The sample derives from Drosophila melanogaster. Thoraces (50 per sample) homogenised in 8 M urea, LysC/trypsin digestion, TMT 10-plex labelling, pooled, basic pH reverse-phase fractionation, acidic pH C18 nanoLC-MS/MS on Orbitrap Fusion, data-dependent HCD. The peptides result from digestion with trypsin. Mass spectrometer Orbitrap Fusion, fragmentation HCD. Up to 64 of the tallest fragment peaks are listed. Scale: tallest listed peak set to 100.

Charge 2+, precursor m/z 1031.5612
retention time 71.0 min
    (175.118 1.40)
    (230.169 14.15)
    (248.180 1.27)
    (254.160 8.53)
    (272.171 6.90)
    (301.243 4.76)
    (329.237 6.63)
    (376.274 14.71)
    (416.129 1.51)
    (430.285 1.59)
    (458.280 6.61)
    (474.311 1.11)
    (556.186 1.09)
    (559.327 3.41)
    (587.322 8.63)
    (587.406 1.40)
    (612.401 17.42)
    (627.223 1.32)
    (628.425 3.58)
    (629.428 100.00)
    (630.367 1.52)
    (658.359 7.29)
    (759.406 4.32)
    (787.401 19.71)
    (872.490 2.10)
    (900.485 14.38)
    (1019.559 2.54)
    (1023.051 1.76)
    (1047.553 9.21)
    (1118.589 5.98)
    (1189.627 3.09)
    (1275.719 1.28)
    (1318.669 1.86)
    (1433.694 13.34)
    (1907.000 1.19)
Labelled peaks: 376.27 [y1 +K[+229.1629]]; 629.43 [y3 +PR]; 1275.72 [y9]; 329.24 [b1 +[+229.1629]-V]; 458.28 [b2 +E]; 587.32 [b3 +E]; 658.36 [b4 +A]; 787.40 [b5 +E]; 900.49 [b6 +L]; 1047.55 [b7 +F]; 1118.59 [b8 +A]; 1189.63 [b9 +A]; 1318.67 [b10 +E]; 1433.69 [b11 +D]; 612.40 [y3-NH3]; 301.24 [a1]; 430.29 [a2]; 559.33 [a3]; 630.37 [a4]; 759.41 [a5]; 872.49 [a6]; 1019.56 [a7]; 1023.05 [prec-NH3++]; 254.16 [internal PR]; 230.17 [whole tag]
Candidate sequences:
1) [+229.1629]-VEEAELFAAEDPRK[+229.1629] - 99%
Modifications: a TMT 6/10/11-plex tag on the N-terminus and a TMT 6/10/11-plex tag on K14 | Formula: C86[13C]8H150N20[15N]2O29 | Monoisotopic mass: 2061.1148 Da | Mass error: -3.4 ppm | Share of listed intensity explained: 93% | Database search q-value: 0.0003 | Observed mass: 2061.108 Da